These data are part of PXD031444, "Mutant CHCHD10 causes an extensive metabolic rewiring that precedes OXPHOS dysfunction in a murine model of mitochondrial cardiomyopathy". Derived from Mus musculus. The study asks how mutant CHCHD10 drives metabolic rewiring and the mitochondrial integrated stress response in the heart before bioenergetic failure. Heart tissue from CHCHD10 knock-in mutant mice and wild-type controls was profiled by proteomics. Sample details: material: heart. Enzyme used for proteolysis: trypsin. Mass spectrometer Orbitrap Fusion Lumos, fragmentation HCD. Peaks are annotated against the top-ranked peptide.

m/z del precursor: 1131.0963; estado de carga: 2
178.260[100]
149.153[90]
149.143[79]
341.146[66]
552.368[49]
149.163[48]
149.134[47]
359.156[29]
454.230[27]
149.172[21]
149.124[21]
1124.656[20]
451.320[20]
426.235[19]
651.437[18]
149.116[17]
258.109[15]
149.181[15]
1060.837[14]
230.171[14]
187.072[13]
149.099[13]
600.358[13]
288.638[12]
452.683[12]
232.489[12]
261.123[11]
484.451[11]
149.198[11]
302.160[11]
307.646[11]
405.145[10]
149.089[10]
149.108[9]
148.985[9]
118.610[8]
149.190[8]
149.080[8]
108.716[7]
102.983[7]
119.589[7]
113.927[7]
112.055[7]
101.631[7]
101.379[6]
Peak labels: 187.07 [b2], 258.11 [b3], 341.15 [b4-H2O], 359.16 [b4], 451.32 [y1], 454.23 [b5-H2O], 552.37 [y2], 651.44 [y3]
Peptide: DAATIMQPYFTSNGLVTK[+304.2071] - 90%
Formula: C95[13C]7H162N22[15N]2O31S
Precursor error: +2.0 ppm
Cleavages seen: 6 of 17
Source protein: Cytoplasmic dynein 1 heavy chain 1 (Dync1h1, Q9JHU4)
Location: 2416-2433
Order not shown by the fragments: D1-A2, I5-L15